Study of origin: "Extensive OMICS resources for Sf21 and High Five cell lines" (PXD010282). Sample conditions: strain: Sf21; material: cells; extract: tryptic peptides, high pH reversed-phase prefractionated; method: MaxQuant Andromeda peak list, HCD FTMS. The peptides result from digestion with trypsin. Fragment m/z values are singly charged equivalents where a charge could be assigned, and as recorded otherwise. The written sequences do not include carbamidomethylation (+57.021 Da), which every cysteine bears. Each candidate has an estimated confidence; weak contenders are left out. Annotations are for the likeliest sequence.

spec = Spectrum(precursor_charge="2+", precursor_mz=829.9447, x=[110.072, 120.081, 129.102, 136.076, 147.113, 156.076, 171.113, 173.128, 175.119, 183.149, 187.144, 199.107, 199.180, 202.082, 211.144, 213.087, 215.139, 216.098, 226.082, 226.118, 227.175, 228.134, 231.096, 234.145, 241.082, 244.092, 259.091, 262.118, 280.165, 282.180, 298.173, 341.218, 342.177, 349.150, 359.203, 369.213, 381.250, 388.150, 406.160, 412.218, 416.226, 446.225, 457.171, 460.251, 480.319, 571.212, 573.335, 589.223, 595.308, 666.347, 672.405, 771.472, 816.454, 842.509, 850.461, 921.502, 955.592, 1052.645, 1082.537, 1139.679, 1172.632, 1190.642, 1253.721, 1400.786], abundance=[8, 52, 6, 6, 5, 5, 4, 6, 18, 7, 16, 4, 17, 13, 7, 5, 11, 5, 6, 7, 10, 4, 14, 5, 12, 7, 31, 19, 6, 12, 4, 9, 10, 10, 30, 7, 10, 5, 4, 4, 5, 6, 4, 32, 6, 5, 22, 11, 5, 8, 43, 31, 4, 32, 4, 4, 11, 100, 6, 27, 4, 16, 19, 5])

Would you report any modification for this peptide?
No, there is none to report.

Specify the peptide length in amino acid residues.
A total of 15 residues.

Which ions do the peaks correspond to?
175.119 (y1), 359.203 (y3), 460.251 (y4), 573.335 (y5), 672.405 (y6), 771.472 (y7), 842.509 (y8), 955.592 (y9), 1052.645 (y10), 1139.679 (y11), 1253.721 (y12), 1400.786 (y13), 259.091 (b2), 406.160 (b3), 342.177 (y3-NH3), 241.082 (b2-H2O), 388.150 (b3-H2O), 589.223 (b5-H2O), 231.096 (a2), 171.113 (int(AV)), 183.149 (int(PL-CO)), 187.144 (int(IT-CO)), 199.107 (int(TP)), 202.082 (int(NS)), 211.144 (int(PL)), 215.139 (int(IT)), 262.118 (int(FN)), 280.165 (int(SPL-H2O)), 282.180 (int(PLA)), 298.173 (int(SPL)), 349.150 (int(FNS)), 369.213 (int(SPLA)), 381.250 (int(PLAV)), 412.218 (int(NSPL)), 480.319 (int(PLAVV)), 120.081 (Imm-F)

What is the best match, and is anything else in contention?
EEFNSPLAVVITPSR
Reliability: 99%
Runners-up: n/a

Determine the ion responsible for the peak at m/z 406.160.
The ion b3 accounts for m/z 406.160: the first 3 residues (EEF), charge 1+.

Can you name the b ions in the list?
b2 and b3.

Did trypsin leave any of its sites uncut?
Missed sites: 0.